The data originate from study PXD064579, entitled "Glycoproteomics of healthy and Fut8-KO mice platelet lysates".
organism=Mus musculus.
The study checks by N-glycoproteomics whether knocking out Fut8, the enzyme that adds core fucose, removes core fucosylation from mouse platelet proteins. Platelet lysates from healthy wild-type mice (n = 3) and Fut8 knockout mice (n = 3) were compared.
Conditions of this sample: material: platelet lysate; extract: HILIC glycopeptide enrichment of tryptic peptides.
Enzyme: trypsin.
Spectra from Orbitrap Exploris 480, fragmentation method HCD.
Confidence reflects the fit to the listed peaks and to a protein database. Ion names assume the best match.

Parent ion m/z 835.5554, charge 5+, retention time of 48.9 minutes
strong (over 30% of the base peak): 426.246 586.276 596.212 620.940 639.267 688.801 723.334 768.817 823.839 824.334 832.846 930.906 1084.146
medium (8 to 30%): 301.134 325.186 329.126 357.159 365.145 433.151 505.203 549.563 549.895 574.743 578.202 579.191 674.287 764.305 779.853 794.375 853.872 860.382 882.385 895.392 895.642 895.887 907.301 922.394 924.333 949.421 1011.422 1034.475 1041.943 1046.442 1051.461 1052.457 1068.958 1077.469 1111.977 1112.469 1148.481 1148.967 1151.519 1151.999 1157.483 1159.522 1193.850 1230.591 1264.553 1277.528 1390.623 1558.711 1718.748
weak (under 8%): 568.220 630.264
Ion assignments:
- y4, 426.246
- y5 +C[Carbamidomethyl], 586.276
- y6 +H, 723.334
- y7 +A, 794.375
- y10 +GC[Carbamidomethyl]H, 1148.481
- y10^2, 574.743
- y11 +E, 1277.528
- y11^2, 639.267
- y12^2 +V, 688.801
- y13^2 +C[Carbamidomethyl], 768.817
- y14^2 +Q, 832.846
- y15^2 +V, 882.385
- y16^2 +P, 930.906
- y16^3, 620.940
- y17^3 +C[Carbamidomethyl], 674.287
- y18^2 +A, 1046.442
- y20^2 +PL, 1151.519
- y22^2 +PE, 1264.553
- y28^3, 1084.146
- b3 +YNS, 365.145
- b5 +C[Carbamidomethyl]A, 596.212
- b7 +PA, 764.305
- b8 +C[Carbamidomethyl], 924.333
- b14^2, 823.839
- b18^2, 1041.943
- b19^2 +A, 1077.469
- b20^2 +C[Carbamidomethyl], 1157.483
- y11-H2O^2, 630.264
- y14-NH3^2, 824.334
- y16-NH3^2, 922.394
- b5-H2O, 578.202
- b5-NH3, 579.191
- b8-NH3, 907.301
- b19-NH3^2, 1068.958
- b20-NH3^2, 1148.967
- a5, 568.220
- PVQ internal, 325.186
- C[Carbamidomethyl]AP internal, 329.126
- C[Carbamidomethyl]PV internal, 357.159
- NSC[Carbamidomethyl]A internal, 433.151
Suggested sequence: YNSC[Carbamidomethyl]APAC[Carbamidomethyl]PVTC[Carbamidomethyl]QHPEPLAC[Carbamidomethyl]PVQC[Carbamidomethyl]VEGC[Carbamidomethyl]HAHC[Carbamidomethyl]PPGR [secure, 99%]
PTMs: carbamidomethylation on C4, carbamidomethylation on C8, carbamidomethylation on C12, carbamidomethylation on C20, carbamidomethylation on C24, carbamidomethylation on C28 and carbamidomethylation on C32
Bond coverage: 19 of 35
Protein match: von Willebrand factor (Vwf, Q8CIZ8)
Location: 1146-1181
Organism: Mus musculus
Observed mass: 4172.741 Da